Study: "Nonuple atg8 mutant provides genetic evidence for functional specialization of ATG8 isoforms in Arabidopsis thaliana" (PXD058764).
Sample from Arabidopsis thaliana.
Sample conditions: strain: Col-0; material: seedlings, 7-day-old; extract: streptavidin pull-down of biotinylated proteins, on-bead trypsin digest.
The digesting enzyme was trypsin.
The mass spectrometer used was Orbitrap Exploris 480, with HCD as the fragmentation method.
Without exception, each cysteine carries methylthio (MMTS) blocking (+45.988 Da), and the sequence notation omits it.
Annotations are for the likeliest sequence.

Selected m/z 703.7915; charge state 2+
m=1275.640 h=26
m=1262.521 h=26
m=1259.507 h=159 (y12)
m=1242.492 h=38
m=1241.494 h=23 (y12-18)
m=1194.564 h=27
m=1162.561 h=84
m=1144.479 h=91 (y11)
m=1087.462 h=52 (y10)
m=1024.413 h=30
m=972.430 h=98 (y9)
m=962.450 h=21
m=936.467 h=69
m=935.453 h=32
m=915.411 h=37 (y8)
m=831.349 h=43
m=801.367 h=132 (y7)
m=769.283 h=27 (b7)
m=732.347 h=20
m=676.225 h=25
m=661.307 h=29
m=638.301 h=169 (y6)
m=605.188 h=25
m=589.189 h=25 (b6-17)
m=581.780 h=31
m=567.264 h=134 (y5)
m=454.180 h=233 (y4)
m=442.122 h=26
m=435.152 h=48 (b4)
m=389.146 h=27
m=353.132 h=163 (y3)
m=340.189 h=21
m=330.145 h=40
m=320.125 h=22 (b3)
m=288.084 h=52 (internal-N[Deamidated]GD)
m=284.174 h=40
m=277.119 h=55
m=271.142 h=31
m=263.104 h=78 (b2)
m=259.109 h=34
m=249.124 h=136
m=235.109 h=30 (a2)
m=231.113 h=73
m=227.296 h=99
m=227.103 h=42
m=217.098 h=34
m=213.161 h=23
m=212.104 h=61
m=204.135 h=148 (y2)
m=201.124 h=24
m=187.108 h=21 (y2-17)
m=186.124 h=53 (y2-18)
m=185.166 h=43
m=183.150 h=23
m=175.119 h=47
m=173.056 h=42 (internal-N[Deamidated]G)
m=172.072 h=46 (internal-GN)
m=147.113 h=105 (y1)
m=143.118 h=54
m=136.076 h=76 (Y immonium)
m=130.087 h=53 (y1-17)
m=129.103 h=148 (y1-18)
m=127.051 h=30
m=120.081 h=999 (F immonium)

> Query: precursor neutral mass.
Neutral mass: 1405.568 Da; formula: (m/z − 1.00728) × 2.

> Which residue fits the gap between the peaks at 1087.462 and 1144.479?
The two peaks differ by 57.017; this matches glycine (G), residue mass 57.021.

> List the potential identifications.
FN[Deamidated]GDGNYALTCGK
Estimated probability: 99%
Also possible: -

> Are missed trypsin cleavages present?
There are none.

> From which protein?
Similarity to unknown protein (Q9FGG0), residues 26 to 38; the same sequence is also encoded elsewhere (other genes: 3).

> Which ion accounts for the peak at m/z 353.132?
It is y3 at m/z 353.132: the last 3 residues (CGK), charge 1+.

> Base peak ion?
The peak at m/z 120.081 comes from F immonium, that is, the immonium ion of phenylalanine.